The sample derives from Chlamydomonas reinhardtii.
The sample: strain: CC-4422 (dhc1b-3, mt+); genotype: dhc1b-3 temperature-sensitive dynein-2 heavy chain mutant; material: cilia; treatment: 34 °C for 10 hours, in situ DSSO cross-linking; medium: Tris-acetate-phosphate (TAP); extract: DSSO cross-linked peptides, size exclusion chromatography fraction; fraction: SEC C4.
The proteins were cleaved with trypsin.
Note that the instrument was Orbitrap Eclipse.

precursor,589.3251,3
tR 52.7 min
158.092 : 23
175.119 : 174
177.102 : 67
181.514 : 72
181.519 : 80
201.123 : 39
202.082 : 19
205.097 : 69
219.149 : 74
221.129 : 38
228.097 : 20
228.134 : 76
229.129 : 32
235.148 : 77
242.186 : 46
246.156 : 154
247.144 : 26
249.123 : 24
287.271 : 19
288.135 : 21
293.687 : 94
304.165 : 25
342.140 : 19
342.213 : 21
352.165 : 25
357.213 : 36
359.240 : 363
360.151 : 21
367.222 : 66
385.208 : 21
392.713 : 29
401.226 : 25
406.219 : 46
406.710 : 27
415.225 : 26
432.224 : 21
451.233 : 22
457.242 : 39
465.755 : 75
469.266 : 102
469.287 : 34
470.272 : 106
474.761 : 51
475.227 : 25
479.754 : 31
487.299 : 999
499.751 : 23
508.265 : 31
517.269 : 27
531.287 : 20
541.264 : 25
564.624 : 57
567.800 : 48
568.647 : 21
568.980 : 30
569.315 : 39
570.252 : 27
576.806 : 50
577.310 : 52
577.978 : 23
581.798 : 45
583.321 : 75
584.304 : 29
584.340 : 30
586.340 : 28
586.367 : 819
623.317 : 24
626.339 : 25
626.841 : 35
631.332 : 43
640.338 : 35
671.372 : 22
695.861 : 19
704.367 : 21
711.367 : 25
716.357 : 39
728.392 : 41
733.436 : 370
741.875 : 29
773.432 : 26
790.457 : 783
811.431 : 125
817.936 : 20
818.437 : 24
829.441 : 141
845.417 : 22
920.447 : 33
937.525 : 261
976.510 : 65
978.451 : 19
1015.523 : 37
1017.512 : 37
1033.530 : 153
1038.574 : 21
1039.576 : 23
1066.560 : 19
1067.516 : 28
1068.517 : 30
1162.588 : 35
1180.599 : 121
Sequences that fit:
#1 IKDLNSGTFGFVQLAR (99%)
Molecular formula: C80H128N22O23; Calculated monoisotopic mass: 1764.9523 Da; Precursor mass error: +0.7 ppm; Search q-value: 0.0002; Protein: Sulfur stress regulator (Sac3, Q9ZSM9); Protein's organism: Chlamydomonas reinhardtii; Observed mass: 1764.953 Da; Stretches of unproven order: I1-K2, L4-N5
Explained peaks: 175.119 (y1); 246.156 (y2); 359.240 (y3); 487.299 (y4); 586.367 (y5); 293.687 (y5^2); 733.436 (y6); 367.222 (y6^2); 790.457 (y7); 937.525 (y8); 469.266 (y8^2); 1038.574 (y9); 242.186 (b2); 357.213 (b3); 584.340 (b5); 671.372 (b6); 728.392 (b7); 829.441 (b8); 415.225 (b8^2); 976.510 (b9); 1033.530 (b10); 517.269 (b10^2); 1180.599 (b11); 640.338 (b12^2); 704.367 (b13^2); 158.092 (y1-NH3); 229.129 (y2-NH3); 342.213 (y3-NH3); 469.287 (y4-H2O); 470.272 (y4-NH3); 773.432 (y7-NH3); 817.936 (y15-H2O^2); 711.367 (b7-NH3); 811.431 (b8-H2O); 406.219 (b8-H2O^2); 406.710 (b8-NH3^2); 479.754 (b9-H2O^2); 1015.523 (b10-H2O); 508.265 (b10-H2O^2); 1162.588 (b11-H2O); 581.798 (b11-H2O^2); 631.332 (b12-H2O^2); 583.321 (prec-H2O^3); 177.102 (internal FG-CO); 202.082 (internal NS); 205.097 (internal FG); 219.149 (internal FV-CO); 221.129 (internal TF-CO); 228.134 (internal LN); 247.144 (internal FV); 249.123 (internal TF); 304.165 (internal GFV); 352.165 (internal FGF); 360.151 (internal NSGT); 432.224 (internal GFVQ); 451.233 (internal FGFV); 818.437 (y15-H2O^2 iso1); 1039.576 (y9 iso1)